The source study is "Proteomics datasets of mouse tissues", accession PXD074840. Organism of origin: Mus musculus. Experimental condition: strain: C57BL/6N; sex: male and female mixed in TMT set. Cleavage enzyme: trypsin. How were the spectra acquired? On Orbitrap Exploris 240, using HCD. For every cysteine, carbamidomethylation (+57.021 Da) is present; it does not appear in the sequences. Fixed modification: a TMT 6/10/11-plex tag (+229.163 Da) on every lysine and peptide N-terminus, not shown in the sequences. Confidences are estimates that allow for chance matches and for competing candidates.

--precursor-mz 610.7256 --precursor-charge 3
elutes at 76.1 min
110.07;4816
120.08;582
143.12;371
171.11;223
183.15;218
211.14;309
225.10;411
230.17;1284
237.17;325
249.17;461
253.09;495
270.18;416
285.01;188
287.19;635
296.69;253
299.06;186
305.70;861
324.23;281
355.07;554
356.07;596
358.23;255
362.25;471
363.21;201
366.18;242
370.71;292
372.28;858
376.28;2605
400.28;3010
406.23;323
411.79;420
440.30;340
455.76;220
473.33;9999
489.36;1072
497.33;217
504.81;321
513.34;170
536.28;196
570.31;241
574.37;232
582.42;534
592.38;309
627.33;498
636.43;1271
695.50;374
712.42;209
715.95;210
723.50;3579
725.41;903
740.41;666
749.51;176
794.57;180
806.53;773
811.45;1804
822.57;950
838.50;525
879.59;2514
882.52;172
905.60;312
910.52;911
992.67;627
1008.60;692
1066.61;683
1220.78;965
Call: GIPILVGLLDHPK
Estimated probability: 0.99
PTMs: only the fixed ones | Cleavages seen: 11 of 12 | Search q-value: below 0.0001 | Precursor neutral mass: 1829.155 Da | Order not shown by the fragments: none
Identified fragments: imm. H = 110.07; int(GL-CO) = 143.12; int(GL) = 171.11; int(IP-CO) = 183.15; int(IP) = 211.14; int(DH-CO) = 225.10; tag ion = 230.17; y2(2+) = 237.17; int(DH) = 253.09; int(LVG) = 270.18; b1 = 287.19; y3(2+) = 305.70; int(IPI) = 324.23; y4(2+) = 363.21; int(LDH) = 366.18; a2 = 372.28; y1 = 376.28; b2 = 400.28; y2 = 473.33; b3 = 497.33; y7(2+) = 504.81; y3-H2O = 592.38; a5 = 695.50; y11(2+) = 715.95; b5 = 723.50; y4 = 725.41; a6 = 794.57; b6 = 822.57; y5 = 838.50; b7 = 879.59; b8 = 992.67; y7 = 1008.60; b10 = 1220.78